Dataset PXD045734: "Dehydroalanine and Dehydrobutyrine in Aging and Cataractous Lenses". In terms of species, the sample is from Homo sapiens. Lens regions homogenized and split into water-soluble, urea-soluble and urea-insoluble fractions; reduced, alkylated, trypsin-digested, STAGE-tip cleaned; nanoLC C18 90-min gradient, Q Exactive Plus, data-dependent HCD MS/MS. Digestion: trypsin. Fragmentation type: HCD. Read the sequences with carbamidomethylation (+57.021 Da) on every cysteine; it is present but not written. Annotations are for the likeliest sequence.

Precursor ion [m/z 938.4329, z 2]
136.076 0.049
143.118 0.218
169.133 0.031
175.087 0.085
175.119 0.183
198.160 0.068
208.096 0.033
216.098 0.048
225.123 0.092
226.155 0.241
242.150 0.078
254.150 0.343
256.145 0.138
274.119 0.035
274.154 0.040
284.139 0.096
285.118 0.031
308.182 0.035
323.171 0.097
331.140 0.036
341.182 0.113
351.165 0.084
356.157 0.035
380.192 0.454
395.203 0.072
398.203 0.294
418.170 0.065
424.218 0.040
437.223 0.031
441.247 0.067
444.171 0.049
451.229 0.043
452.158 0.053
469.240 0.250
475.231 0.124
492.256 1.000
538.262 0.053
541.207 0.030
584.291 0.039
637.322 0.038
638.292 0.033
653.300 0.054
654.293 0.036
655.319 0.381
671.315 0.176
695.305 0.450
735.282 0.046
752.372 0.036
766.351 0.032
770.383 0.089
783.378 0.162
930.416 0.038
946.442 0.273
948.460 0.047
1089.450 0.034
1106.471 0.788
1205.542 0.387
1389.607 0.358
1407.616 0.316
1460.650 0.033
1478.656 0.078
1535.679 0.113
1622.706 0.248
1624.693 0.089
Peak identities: y1 175.119 | y3 395.203 | y4 492.256 | y5 655.319 | y6 783.378 | y7 946.442 | y8 1106.471 | y9 1205.542 | b2 242.150 | b6 671.315 | b7 770.383 | b8 930.416 | y4-17 475.231 | y5-17 638.292 | y6-17 766.351 | y8-17 1089.450 | b2-17 225.123 | b6-18 653.300 | b6-17 654.293 | b7-18 752.372 | internal-CYQ 452.158 | imm(Y) 136.076
Proposed peptides:
1) IQS(+27.99)GAWVCYQYPGYR [0.85]
Molecular formula: C86H118N22O24S; Monoisotopic mass: 1874.8410 Da; Mass error: +5.5 ppm; Share of listed intensity explained: 45%; Bond coverage: 9 of 14; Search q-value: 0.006; Organism: Homo sapiens; Order not shown by the fragments: I1-Q2, S3-W6, G13-Y14